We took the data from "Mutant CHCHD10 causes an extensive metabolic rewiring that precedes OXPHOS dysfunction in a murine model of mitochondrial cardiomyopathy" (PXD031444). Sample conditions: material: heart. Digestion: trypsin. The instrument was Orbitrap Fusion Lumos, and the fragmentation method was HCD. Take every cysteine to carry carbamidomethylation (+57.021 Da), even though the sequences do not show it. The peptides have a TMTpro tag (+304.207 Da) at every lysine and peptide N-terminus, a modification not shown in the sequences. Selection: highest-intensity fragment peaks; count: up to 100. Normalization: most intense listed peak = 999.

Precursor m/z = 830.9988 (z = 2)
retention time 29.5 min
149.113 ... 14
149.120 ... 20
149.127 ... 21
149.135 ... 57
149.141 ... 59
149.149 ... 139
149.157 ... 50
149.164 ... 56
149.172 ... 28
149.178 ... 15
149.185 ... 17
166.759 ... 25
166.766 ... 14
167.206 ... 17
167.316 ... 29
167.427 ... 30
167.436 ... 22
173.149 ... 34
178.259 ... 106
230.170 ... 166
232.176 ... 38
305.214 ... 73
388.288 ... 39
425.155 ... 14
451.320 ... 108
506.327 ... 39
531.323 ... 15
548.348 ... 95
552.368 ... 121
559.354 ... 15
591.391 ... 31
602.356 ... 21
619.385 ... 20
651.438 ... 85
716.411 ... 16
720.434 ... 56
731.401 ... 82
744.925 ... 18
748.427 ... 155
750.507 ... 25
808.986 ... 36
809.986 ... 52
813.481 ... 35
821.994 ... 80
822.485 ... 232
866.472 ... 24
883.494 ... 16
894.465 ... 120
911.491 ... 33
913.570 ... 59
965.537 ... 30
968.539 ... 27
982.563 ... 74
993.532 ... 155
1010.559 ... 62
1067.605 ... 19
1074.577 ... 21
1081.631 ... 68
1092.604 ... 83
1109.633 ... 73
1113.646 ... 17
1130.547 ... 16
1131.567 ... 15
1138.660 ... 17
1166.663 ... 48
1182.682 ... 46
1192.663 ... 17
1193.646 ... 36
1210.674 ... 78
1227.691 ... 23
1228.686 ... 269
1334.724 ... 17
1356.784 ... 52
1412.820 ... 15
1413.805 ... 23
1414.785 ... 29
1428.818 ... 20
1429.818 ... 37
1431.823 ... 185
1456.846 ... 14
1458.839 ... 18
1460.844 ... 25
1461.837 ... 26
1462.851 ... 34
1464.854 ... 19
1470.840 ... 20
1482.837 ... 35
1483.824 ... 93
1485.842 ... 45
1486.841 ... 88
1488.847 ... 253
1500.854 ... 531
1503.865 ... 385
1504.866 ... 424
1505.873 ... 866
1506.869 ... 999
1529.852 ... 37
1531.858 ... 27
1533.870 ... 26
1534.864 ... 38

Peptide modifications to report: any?
No, there is none to report.

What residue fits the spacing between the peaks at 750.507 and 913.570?
gap=163.063; residue=tyrosine (Y); residue mass=163.063

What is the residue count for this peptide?
It contains 9 residues.

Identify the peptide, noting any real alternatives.
SRAEYVVTK (0.99)

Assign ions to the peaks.
822.49 parent-NH3^2+ | 748.43 b4 | 993.53 b6-NH3 | 552.37 y2 | 894.47 b5-NH3 | 451.32 y1 | 548.35 b2 | 651.44 y3 | 1092.60 b7-NH3 | 731.40 b4-NH3 | 821.99 parent-H2O^2+ | 1210.67 b8 | 982.56 a6 | 1109.63 b7 | 305.21 cleaved tag | 1081.63 a7 | 1010.56 b6 | 913.57 y5 | 720.43 a4 | 1182.68 a8 | 1193.65 b8-NH3 | 911.49 b5 | 591.39 a3 | 750.51 y4 | 602.36 b3-NH3 | 619.39 b3 | 1192.66 b8-H2O | 1113.65 y7 | 883.49 a5 | 531.32 b2-NH3

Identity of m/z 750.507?
m/z: 750.507 | Ion: y4 | Description: the last 4 residues (VVTK), charge 1+